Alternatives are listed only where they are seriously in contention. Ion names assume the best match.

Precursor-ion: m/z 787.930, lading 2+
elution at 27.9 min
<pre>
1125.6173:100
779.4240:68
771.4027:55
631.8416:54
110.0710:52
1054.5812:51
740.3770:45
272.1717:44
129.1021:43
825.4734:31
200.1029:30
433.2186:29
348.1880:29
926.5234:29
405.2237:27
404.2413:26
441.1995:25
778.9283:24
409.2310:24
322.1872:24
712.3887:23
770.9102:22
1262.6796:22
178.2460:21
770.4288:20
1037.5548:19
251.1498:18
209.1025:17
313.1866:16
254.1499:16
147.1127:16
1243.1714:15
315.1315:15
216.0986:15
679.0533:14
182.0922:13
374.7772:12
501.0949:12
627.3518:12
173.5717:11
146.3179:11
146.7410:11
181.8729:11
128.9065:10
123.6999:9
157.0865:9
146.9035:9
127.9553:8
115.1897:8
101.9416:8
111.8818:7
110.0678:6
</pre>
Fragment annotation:
y2 272.1717
y3 409.2310
y6 712.3887
y7 825.4734
y8 926.5234
y9 1054.5812
y10 1125.6173
y11 1262.6796
y11^2+ 631.8416
b2 200.1029
b3 313.1866
y9-17 1037.5548
b2-18 182.0922
b4-17 433.2186
parent-18^2+ 778.9283
parent-17^2+ 779.4240
int HA 209.1025
int LH 251.1498
int ALH 322.1872
immonium H 110.0710
Sequence: QALHAQTLGFVHPR
Assignment confidence: almost certain, 99%
Chemical formula: C71H111N23O18 | Calculated mass: 1573.8477 Da | Bond coverage: 9 of 13 | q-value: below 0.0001 | Measured neutral mass: 1573.845 Da

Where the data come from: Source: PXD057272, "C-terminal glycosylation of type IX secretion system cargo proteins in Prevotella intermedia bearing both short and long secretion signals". The sample analysed here came from Prevotella intermedia ATCC 25611 = DSM 20706. Sample conditions: strain: ATCC 25611; medium: brain-heart infusion and tryptic soy broth with hemin, vitamin K and cysteine; time: 24 h growth. The proteins were cleaved with trypsin. The experiment used Orbitrap Fusion Lumos as its mass spectrometer.